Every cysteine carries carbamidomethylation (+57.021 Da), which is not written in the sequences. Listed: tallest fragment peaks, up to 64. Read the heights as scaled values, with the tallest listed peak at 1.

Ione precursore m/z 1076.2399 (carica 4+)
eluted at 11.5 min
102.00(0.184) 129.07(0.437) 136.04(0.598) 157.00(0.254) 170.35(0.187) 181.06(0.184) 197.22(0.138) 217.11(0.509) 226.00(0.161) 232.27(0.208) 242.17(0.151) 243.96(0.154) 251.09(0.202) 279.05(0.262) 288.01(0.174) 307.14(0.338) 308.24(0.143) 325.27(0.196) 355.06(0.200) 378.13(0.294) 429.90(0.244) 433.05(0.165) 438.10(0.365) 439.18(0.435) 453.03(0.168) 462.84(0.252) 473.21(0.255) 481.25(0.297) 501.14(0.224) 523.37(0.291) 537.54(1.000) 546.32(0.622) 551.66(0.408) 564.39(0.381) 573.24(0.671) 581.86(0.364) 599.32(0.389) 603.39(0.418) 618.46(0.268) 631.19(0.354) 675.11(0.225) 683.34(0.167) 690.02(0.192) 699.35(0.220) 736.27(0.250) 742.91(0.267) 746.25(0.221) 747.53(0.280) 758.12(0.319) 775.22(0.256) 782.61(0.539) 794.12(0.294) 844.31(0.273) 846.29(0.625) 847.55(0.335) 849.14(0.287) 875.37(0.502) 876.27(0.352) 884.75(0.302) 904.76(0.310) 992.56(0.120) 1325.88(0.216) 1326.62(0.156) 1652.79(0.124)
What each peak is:
y2+ +CK	307.14
y4+ +GH	501.14
y4++	251.09
y6+ +CN	775.22
y7+ +A	846.29
y8++ +V	473.21
y15++	847.55
y21+++	794.12
y24++ +PSS	1325.88
b2+ +KL	242.17
b5+ +QDN	599.32
b6+ +F	746.25
b7+ +E	875.37
b7++	438.10
b9++ +TD	546.32
b10++ +A	581.86
b11++ +V	631.19
b14+ +YDL	1652.79
y1-H2O+	129.07
imm Y	136.04
b7+ isotope	876.27
Possible sequences:
  KLQDNFETDAVYDLPSSSEDQLLEHAEGQPVACNGHCK - high, 99%
Modified residues: only the fixed ones
Matched intensity: 37%
Precursor neutral mass: 4300.930 Da

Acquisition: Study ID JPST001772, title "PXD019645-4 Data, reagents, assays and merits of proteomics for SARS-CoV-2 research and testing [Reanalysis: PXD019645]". The protease used was trypsin. Acquisition was done on Orbitrap Fusion Lumos. Fragment m/z values are accurate only to about 0.5.